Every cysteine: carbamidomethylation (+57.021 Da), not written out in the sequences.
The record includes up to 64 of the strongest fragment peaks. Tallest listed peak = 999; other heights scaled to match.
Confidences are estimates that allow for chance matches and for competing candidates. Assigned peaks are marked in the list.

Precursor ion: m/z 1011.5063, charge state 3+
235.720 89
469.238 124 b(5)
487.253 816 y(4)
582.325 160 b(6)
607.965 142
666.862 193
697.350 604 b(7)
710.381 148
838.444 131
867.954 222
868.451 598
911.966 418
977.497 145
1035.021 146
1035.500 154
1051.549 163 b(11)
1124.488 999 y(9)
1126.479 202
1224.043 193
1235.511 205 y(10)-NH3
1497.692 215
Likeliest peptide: PNSGIIDPGSIVTVSVMLQPFDYDPNEK
How sure: weak

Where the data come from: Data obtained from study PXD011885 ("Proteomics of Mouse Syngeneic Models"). Organism of origin: Mus musculus. Sample details: strain: 4T1; tumor type: breast cancer; extract: membrane-enriched fraction. Protease: trypsin. Mass spectrometer: Q Exactive. Fragmentation method: HCD.